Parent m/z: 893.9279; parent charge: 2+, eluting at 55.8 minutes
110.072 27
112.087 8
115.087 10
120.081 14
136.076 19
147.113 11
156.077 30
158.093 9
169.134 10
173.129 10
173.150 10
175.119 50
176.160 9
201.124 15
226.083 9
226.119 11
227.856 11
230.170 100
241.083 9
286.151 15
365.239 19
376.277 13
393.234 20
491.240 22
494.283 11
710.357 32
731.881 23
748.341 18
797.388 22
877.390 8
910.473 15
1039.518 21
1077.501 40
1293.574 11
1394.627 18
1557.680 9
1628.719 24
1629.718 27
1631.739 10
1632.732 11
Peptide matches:
  (+229.16)-YTTDSIEQEGMQR [almost certain, 99%]
Formula: C71[13C]4H120N19[15N]O28S
Theoretical neutral mass: 1785.8406 Da
Precursor error: +0.4 ppm
Protein: RE57978p (Dmel\CG18528, Q9VC87)
Protein's organism: Drosophila melanogaster
Stretches of unproven order: T3-D4, Q8-E9, G10-Q12
Peaks accounted for: 175.119 y1+, 491.240 y4+, 748.341 y6+, 877.390 y7+, 1077.501 y9+, 1293.574 y11+, 1394.627 y12+, 393.234 b1+, 494.283 b2+, 710.357 b4+, 797.388 b5+, 910.473 b6+, 1039.518 b7+, 158.093 y1-NH3+, 286.151 y2-NH3+, 365.239 a1+, 173.129 internal SI-CO, 201.124 internal SI, 112.087 R-NH3 immonium, 136.076 Y immonium, 230.170 whole tag

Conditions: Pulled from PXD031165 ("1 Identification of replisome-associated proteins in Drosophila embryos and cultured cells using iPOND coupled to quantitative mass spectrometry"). The biological material was derived from Drosophila melanogaster. Conditions of this sample: extract: iPOND streptavidin pull-down of EdU-labelled nascent chromatin; multiplexed conditions: EdU pulse and thymidine chase replicates. Proteins were cut into peptides with trypsin. MS2 fragmentation method: HCD.